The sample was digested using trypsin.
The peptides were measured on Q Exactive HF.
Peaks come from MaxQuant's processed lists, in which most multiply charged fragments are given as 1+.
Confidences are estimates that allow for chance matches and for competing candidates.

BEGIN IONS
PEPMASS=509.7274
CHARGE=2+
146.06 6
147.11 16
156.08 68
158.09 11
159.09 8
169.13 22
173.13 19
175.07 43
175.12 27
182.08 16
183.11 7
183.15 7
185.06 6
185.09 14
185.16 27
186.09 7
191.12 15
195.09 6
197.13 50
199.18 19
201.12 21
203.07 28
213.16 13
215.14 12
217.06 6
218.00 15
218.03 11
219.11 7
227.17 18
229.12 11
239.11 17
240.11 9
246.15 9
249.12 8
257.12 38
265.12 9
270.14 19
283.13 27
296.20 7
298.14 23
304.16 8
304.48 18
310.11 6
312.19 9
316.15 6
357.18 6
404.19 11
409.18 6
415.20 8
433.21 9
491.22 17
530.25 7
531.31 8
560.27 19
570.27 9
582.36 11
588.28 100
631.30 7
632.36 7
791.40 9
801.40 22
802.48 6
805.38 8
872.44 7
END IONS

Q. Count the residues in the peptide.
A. The peptide has 9 residues.

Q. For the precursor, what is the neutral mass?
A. Taking the proton mass 1.00728 off the m/z and then multiplying by 2 gives 1017.440 Da.

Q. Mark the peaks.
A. 156.08 y1, 257.12 y2, 404.19 y3, 491.22 y4, 588.28 y5, 203.07 b2, 316.15 b3, 239.11 y2-H2O, 570.27 y5-H2O, 185.06 b2-H2O, 298.14 b3-H2O, 175.07 a2, 433.21 internal PSFT

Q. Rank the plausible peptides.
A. DSLDPSFTH - very high

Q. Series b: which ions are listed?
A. b2 and b3.